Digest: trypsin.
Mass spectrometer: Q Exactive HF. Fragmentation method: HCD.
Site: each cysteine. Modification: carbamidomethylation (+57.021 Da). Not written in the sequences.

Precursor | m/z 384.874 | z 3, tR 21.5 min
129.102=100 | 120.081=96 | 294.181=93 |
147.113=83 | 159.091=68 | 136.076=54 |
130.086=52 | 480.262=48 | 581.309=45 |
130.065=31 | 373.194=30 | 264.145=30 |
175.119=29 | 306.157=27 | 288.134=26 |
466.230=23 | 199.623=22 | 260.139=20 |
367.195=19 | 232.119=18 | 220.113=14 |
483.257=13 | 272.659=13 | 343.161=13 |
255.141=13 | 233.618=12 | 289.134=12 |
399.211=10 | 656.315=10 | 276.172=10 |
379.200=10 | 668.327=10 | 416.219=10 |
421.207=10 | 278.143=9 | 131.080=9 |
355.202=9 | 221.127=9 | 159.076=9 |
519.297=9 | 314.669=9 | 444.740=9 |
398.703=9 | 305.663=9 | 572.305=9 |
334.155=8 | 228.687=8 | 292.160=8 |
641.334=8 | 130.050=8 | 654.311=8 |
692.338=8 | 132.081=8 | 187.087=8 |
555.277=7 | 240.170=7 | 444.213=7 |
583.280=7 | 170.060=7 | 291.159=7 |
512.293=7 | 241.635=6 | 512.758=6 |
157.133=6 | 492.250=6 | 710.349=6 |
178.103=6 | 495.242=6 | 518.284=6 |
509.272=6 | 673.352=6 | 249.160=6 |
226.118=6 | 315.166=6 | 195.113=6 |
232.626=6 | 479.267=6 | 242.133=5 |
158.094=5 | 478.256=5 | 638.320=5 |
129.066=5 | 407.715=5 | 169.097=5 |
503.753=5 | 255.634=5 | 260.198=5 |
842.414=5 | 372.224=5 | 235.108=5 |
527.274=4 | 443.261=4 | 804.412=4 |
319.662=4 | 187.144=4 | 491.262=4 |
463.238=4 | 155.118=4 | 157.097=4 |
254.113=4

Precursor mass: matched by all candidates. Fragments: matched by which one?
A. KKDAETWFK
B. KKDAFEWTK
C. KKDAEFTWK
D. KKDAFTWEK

Pick A, KKDAETWFK.

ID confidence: very strong, 99%
Peak assignments:
120.081: Imm-F
129.102: b2++
130.086: y1-NH3
147.113: y1
159.091: Imm-W
178.103: b3-NH3++
232.119: y3-NH3++
240.170: b2-NH3
260.139: int(TW-CO)
276.172: y2-H2O
278.143: b5-NH3++
288.134: int(TW)
291.159: y4++
294.181: y2
315.166: int(KDA)
334.155: int(WF)
372.224: b3
379.200: precursor-NH3+++
443.261: b4
463.238: y3-NH3
480.262: y3
495.242: b8-NH3++
503.753: b8++
512.758: y8++
555.277: b5-NH3
572.305: b5
581.309: y4
673.352: b6
692.338: y5-H2O
710.349: y5